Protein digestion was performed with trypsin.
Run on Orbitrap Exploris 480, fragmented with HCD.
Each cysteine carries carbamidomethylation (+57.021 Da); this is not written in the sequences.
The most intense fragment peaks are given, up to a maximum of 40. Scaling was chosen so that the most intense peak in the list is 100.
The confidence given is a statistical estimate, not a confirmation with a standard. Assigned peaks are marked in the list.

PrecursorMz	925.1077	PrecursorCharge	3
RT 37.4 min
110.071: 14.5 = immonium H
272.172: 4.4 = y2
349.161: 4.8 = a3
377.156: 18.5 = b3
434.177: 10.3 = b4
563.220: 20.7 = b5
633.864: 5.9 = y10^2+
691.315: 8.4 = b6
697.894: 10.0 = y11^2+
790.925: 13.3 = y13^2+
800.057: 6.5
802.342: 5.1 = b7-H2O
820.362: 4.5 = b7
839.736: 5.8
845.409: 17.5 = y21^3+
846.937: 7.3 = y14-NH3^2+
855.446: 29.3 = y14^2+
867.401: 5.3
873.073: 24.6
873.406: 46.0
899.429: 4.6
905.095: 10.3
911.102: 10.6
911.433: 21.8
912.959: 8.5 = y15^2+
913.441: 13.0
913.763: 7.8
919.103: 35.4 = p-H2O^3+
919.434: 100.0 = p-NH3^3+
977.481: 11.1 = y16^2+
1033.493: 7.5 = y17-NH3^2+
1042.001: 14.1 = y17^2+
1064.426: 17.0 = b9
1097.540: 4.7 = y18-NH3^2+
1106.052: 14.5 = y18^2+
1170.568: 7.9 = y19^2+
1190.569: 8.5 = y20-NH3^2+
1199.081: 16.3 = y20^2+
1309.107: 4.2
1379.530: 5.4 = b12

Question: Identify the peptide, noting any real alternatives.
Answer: {"[Gln->pyro-Glu]-QQHGEKEEDEGEQPRPFPFPRPR": 0.99}